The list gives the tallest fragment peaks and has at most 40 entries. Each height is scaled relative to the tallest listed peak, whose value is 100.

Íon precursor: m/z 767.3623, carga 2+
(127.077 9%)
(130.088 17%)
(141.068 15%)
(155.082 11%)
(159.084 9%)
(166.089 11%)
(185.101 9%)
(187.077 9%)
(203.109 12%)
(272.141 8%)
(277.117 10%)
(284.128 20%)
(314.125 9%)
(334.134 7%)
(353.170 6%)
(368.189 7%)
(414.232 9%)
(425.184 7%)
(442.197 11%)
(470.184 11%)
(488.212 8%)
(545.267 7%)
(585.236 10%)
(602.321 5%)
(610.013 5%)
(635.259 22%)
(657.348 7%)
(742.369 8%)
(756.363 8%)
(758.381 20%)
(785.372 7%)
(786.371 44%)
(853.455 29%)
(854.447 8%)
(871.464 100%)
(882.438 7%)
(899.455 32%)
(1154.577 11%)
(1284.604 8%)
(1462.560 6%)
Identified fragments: {"166.09": "y1", "635.26": "y6", "545.27": "b5", "786.37": "b8", "899.46": "b9", "277.12": "y2-H2O", "334.13": "y3-H2O", "882.44": "b9-NH3", "758.38": "a8", "871.46": "a9", "470.18": "int. PGEGE"}
Peptide candidates:
1) RDVSSGPSLPGEGEF (confidence 90%)
Modifications: none | Error: -0.4 ppm | Explained intensity: 48% | Bond coverage: 4 of 14 | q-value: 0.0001 | Order not fixed by the main ion series: R1-S5, G6-S8, P10-E14

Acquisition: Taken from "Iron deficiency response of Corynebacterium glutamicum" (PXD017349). The sample was obtained from Corynebacterium glutamicum ATCC 13032. The sample: strain: ATCC 13032; genotype: wild type; material: cells; medium: glucose minimal medium; time: late exponential phase; treatment: regular iron; dose: 36 µM iron. Enzyme used for proteolysis: trypsin. Data acquired on TripleTOF 6600.